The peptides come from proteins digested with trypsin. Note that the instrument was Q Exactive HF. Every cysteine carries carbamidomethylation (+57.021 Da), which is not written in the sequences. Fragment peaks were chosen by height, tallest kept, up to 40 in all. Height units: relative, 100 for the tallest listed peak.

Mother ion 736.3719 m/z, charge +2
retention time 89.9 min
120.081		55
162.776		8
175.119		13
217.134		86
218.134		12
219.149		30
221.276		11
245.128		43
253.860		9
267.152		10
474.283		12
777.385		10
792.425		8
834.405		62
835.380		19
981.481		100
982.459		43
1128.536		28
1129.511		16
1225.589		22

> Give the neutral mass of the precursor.
Neutral mass: 1470.729 Da; formula: (m/z − 1.00728) × 2.

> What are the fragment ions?
y1 +R at 175.119; y3 +WL at 474.283; y6 +SSE at 777.385; y7 +G at 834.405; y8 +F at 981.481; y9 +F at 1128.536; y10 +P at 1225.589; a2 at 219.149; int. PF-CO at 217.134; int. PF at 245.128; imm. F at 120.081

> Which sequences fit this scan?
FVPFFGSSEWLR (prob. 0.99)

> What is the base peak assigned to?
m/z 981.481 is y8: the last 8 residues (FGSSEWLR), charge 1+.

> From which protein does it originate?
Protein DltD (dltD, A0A0H2ZNR2, Streptococcus pneumoniae), residues 66 to 77.